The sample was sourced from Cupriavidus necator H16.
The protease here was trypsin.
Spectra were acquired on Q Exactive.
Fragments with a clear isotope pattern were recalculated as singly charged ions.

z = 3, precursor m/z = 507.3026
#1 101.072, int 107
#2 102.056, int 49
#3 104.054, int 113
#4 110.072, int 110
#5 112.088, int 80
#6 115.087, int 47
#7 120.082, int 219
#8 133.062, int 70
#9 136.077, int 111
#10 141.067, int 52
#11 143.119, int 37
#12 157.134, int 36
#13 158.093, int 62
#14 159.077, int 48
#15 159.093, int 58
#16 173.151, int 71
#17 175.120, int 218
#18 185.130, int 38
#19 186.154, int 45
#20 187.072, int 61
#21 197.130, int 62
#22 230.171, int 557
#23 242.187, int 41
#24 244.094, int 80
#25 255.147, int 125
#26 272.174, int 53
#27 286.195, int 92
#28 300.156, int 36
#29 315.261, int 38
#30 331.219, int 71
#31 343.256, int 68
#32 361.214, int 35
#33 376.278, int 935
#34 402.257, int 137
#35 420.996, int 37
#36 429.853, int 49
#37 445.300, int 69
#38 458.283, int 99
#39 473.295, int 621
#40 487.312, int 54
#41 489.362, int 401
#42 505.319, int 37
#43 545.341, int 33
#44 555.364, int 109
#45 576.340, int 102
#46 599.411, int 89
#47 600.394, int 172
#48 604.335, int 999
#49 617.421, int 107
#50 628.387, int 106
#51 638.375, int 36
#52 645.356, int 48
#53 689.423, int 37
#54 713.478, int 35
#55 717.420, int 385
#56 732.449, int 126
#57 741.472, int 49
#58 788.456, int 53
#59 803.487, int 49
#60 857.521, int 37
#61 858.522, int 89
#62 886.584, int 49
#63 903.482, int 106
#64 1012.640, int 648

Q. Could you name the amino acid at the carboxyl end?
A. It is lysine (K).

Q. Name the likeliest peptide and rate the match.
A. [TMT6plex]-TAAMLADQLK[TMT6plex]
Confidence: very strong, 99%

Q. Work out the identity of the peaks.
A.
- Q immonium, 101.072
- M immonium, 104.054
- int(LA-CO), 157.134
- int(AD-CO), 159.077
- int(LA), 185.130
- int(AD), 187.072
- whole tag, 230.171
- int(DQ), 244.094
- int(LAD), 300.156
- b1, 331.219
- y1, 376.278
- b2, 402.257
- a3, 445.300
- b3, 473.295
- y2, 489.362
- a4, 576.340
- y3-H2O, 599.411
- y3-NH3, 600.394
- b4, 604.335
- y3, 617.421
- a5, 689.423
- b5, 717.420
- y4, 732.449
- b6, 788.456
- y5, 803.487
- b7, 903.482

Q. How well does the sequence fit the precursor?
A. The computed m/z is 507.3021; the error is therefore +0.9 ppm.

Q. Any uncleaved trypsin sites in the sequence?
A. The peptide contains none.

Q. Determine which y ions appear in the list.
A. y1, y2, y3, y4 and y5.

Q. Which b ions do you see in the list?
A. b1, b2, b3, b4, b5, b6 and b7.